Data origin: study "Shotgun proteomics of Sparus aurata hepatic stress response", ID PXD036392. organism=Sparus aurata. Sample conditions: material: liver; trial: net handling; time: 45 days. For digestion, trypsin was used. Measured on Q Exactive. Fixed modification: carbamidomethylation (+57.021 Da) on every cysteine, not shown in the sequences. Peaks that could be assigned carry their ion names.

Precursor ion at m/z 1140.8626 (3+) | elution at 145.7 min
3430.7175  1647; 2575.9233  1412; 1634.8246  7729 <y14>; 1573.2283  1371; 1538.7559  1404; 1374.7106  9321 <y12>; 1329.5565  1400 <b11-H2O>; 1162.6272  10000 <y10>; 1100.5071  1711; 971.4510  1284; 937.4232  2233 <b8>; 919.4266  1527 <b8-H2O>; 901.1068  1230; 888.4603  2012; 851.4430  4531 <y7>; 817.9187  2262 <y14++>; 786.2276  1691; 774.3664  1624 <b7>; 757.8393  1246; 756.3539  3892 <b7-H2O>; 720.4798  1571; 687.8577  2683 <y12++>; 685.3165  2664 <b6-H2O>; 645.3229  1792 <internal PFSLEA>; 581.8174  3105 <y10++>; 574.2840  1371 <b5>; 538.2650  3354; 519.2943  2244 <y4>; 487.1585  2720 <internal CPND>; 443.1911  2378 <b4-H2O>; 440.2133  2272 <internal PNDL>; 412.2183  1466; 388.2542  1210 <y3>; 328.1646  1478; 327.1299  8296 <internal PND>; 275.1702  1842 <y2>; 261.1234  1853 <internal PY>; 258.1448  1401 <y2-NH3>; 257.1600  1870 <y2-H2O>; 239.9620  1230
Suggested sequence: EPFSLEAYYSCPNDLPYPDPTIGQFMIQK
Estimated probability: 90%
Elemental formula: C157H226N34O48S2; Share of listed intensity explained: 77%; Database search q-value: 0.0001; Species: Sparus aurata; Observed mass: 3419.566 Da; Stretches of unproven order: E1-L5, E6-A7, Y9-L15, P16-Y17, P18-D19, P20-I22, G23-F25, Q28-K29